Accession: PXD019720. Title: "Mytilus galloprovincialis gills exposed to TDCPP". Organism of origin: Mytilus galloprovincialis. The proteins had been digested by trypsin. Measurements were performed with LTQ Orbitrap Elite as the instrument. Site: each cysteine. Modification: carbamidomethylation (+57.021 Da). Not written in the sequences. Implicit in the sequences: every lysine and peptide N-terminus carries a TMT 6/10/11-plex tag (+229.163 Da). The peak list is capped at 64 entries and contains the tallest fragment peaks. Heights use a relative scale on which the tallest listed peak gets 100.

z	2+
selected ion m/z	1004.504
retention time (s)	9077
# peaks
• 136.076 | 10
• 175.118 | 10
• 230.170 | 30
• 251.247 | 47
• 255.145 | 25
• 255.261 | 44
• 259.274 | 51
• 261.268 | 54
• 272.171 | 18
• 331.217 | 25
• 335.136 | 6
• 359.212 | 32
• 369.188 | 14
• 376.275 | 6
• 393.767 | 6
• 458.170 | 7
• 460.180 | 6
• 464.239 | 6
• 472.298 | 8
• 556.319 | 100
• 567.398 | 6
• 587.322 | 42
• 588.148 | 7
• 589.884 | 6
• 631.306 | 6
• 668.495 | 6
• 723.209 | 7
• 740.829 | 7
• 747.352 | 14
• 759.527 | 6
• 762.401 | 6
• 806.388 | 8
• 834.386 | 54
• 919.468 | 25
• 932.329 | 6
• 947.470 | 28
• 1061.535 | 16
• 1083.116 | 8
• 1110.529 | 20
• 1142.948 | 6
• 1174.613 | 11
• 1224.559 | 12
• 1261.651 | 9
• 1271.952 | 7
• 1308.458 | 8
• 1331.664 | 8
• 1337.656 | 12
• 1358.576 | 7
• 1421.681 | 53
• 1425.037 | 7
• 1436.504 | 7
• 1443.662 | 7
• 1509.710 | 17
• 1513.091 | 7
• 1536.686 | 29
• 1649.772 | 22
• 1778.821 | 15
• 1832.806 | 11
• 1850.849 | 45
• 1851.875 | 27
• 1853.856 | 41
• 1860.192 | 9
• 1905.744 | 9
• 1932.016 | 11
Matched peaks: y1 +R at 175.118, y2 +P at 272.171, y5 +GIN at 556.319, y9 at 1061.535, y10 +I at 1174.613, y11 +S at 1261.651, y12 +C at 1421.681, b1 +E at 359.212, b2 +I at 472.298, b3 +D at 587.322, b4 +C at 747.352, b5 +S at 834.386, b6 +I at 947.470, b7 +Y at 1110.529, b9 +NL at 1337.656, b11 +DG at 1509.710, y2-NH3 at 255.145, y3-NH3 at 369.188, a1 at 331.217, a5 at 806.388, a6 at 919.468, Imm-Y at 136.076, cleaved tag at 230.170
Best candidate: EIDCSIYNLDGINPR [firm, 99%]
Matched intensity: 49% | Bond coverage: 12 of 14 | From protein: glutamate dehydrogenase [NAD(P)(+)] (MGAL_10B037537, A0A8B6DR79) | Neutral mass: 2006.993 Da